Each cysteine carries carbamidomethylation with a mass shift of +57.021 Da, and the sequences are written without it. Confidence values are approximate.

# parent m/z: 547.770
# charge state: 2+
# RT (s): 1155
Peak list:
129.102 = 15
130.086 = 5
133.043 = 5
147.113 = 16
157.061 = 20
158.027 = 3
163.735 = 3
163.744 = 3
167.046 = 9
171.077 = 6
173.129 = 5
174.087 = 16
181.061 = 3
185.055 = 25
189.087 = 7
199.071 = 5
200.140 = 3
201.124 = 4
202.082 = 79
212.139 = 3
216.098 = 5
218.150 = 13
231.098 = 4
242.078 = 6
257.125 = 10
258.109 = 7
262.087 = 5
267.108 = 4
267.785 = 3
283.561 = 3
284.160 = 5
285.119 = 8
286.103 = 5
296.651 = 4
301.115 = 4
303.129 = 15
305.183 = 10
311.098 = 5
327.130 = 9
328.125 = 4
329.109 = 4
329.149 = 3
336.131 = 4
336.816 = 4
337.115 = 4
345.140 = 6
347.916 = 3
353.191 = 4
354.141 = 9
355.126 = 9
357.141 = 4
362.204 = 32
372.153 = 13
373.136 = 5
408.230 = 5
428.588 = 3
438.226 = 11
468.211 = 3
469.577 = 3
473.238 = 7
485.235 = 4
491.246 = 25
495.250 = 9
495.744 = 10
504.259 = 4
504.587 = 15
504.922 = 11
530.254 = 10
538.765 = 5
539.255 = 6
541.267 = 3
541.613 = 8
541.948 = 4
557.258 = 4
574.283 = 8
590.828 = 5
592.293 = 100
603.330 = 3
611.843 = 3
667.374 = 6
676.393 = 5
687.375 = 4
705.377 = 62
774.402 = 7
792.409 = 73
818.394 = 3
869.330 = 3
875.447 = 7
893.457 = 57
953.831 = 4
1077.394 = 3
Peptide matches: {"SNTSITEGSAK": 0.99}
Modified residues: none
Intensity explained: 71%
Bonds covered: 10 of 10
Precursor neutral mass: 1093.525 Da
Residues whose order the peaks leave open: none
Annotation:
147.113 y(1) +K
218.150 y(2) +A
305.183 y(3) +S
362.204 y(4) +G
491.246 y(5) +E
592.293 y(6) +T
296.651 y(6)++
705.377 y(7) +I
353.191 y(7)++
792.409 y(8) +S
893.457 y(9) +T
504.259 y(10)++ +N
202.082 b(2) +SN
303.129 b(3) +T
129.102 y(1)-H2O
130.086 y(1)-NH3
200.140 y(2)-H2O
201.124 y(2)-NH3
473.238 y(5)-H2O
574.283 y(6)-H2O
774.402 y(8)-H2O
875.447 y(9)-H2O
438.226 y(9)-H2O++
495.250 y(10)-H2O++
495.744 y(10)-NH3++
185.055 b(2)-NH3
285.119 b(3)-H2O
286.103 b(3)-NH3
372.153 b(4)-H2O
373.136 b(4)-NH3
485.235 b(5)-H2O
174.087 a(2)
538.765 parent-H2O++
539.255 parent-NH3++
171.077 TS-H2O internal
189.087 TS internal
216.098 NT internal
231.098 TE internal
345.140 EGSA internal

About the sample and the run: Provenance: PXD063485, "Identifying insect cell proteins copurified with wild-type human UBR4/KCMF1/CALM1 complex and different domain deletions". The sample under study is from Trichoplusia ni. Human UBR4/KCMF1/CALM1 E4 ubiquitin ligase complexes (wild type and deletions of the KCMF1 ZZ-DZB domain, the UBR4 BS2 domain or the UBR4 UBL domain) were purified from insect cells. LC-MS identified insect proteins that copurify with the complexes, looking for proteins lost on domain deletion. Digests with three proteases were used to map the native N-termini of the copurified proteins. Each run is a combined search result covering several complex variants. Experimental condition: strain: High Five cells; material: purified recombinant human UBR4/KCMF1/CALM1 complex with copurified insect proteins; extract: HisTrap affinity and size-exclusion purification. Enzyme used for proteolysis: trypsin. Run on Orbitrap Exploris 480, fragmented with HCD.